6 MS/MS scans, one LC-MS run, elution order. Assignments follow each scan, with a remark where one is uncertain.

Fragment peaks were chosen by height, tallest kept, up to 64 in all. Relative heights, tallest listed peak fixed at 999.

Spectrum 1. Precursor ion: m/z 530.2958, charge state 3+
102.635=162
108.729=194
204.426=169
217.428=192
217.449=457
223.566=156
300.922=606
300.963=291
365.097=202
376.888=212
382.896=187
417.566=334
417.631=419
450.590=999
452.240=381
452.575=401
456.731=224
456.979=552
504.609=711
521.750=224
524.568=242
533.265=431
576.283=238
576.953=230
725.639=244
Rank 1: none found
Measured neutral mass: 1587.866 Da

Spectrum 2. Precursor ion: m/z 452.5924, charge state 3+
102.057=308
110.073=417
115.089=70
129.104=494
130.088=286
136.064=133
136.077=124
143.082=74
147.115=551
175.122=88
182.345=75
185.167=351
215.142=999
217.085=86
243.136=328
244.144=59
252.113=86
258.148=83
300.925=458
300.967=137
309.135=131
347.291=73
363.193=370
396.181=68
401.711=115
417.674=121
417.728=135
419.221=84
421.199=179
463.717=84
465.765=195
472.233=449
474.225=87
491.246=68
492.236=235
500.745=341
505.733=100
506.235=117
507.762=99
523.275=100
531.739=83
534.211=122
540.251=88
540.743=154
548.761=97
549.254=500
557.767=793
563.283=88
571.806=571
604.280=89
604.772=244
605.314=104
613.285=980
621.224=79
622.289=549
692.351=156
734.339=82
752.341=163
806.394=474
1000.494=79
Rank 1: unassigned
Measured neutral mass: 1354.755 Da

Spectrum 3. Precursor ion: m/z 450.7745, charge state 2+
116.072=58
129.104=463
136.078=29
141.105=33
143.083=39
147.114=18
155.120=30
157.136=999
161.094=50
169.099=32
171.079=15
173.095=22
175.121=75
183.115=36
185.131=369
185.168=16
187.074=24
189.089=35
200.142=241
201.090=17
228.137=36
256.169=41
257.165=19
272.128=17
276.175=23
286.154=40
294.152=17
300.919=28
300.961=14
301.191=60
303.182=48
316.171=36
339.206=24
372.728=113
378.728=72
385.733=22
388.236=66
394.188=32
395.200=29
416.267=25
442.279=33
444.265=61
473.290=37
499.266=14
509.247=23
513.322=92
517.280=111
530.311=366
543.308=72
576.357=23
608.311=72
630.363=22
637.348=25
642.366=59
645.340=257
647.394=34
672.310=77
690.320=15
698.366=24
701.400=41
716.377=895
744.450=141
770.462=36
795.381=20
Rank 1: none found
Measured neutral mass: 899.534 Da

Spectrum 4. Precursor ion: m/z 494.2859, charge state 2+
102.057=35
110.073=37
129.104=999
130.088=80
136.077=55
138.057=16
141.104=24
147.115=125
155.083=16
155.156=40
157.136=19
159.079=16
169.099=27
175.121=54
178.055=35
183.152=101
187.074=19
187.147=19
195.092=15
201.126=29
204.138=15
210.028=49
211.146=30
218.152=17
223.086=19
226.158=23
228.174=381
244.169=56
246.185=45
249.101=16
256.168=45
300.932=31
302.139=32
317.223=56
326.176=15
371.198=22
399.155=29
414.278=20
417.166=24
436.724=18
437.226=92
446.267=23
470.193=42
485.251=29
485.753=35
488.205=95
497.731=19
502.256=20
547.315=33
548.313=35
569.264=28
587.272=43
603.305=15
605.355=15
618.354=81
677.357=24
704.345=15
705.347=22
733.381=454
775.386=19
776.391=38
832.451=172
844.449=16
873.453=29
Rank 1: no reliable match
Measured neutral mass: 986.557 Da

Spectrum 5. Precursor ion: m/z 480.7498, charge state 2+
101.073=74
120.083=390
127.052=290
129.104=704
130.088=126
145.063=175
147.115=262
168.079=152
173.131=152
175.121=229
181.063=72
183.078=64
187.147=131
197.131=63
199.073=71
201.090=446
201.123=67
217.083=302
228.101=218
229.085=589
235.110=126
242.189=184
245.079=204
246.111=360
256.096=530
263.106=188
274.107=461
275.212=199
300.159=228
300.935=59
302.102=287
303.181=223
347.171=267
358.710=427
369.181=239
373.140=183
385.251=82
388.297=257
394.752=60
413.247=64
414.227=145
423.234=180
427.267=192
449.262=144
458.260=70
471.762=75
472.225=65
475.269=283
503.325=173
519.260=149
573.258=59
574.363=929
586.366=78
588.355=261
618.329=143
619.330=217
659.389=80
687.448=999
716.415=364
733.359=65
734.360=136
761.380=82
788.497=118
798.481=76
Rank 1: unknown
Measured neutral mass: 959.485 Da

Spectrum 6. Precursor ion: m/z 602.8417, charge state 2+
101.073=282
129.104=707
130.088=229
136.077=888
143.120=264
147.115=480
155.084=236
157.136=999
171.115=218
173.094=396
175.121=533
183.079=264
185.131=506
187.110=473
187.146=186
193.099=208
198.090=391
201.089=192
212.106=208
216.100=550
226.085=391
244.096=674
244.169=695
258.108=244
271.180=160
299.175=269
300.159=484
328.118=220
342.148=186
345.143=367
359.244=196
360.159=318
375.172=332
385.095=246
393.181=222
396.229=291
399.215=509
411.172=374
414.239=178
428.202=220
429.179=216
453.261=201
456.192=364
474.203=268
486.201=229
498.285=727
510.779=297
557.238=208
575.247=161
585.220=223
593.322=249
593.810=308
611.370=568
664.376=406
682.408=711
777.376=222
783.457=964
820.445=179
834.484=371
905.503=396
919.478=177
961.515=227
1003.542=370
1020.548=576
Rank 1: ALTGAIDGVYPK, 65%
Measured neutral mass: 1203.669 Da
Identified fragments: 147.115 (y1) | 244.169 (y2) | 1020.548 (y10) | 510.779 (y10 2+) | 185.131 (b2) | 414.239 (b5) | 961.515 (b10) | 129.104 (y1-H2O) | 130.088 (y1-NH3) | 396.229 (b5-H2O) | 157.136 (a2) | 300.159 (internal AID) | 136.077 (imm. Y)
Likely also present: EAGYTAIVSHR (2+), giving 175.121 (y1) | 201.089 (b2) | 399.215 (y3) | 498.285 (y4) | 611.370 (y5) | 682.408 (y6) | 783.457 (y7) | 1003.542 (y9)

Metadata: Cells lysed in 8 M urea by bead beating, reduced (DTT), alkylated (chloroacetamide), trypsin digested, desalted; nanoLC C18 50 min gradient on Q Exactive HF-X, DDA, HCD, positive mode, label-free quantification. Proteolysis was carried out with trypsin. Mass spectrometer Q Exactive HF-X, fragmentation HCD.